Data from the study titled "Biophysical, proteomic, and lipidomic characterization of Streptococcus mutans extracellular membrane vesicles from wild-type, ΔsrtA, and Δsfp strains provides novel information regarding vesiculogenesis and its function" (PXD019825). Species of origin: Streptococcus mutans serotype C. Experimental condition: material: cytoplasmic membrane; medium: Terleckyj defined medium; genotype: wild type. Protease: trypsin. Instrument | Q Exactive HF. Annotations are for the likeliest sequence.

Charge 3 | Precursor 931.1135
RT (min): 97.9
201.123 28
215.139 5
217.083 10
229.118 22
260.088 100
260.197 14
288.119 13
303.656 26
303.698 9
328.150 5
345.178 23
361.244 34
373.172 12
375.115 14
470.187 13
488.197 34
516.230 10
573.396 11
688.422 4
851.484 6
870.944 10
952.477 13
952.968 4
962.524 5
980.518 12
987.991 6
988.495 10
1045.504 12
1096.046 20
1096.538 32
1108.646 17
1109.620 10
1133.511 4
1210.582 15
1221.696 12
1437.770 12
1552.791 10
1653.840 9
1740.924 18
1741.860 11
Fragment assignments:
  260.197 y2 +LK
  361.244 y3 +T
  573.396 y5 +LV
  688.422 y6 +D
  851.484 y7 +Y
  980.518 y8 +E
  1108.646 y9 +K
  1221.696 y10 +I
  1437.770 y12 +SE
  1552.791 y13 +D
  1653.840 y14 +T
  1740.924 y15 +S
  870.944 y15 2+
  952.477 y16 2+ +Y
  987.991 y17 2+ +A
  1045.504 y18 2+ +D
  1096.046 y19 2+ +T
  260.088 b3 +SGD
  373.172 b4 +I
  488.197 b5 +D
  962.524 y8-H2O
  470.187 b5-H2O
  345.178 a4
  201.123 internal VT
  215.139 internal IT
  217.083 internal TD
  229.118 internal DI
  288.119 internal TDA
  988.495 y17 2+ M+1
  1096.538 y19 2+ M+1
Putative peptide: SGDIDITDAYSTDSEIKEYDLVTLK
Confidence: 0.90
Precursor mass error: -5.3 ppm
Backbone bonds with an ion: 19 of 24
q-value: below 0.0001
Protein match: Choline ABC transporter, osmoprotectant binding protein (opuBc, Q8DU55)
Organism: Streptococcus mutans
Observed mass: 2790.319 Da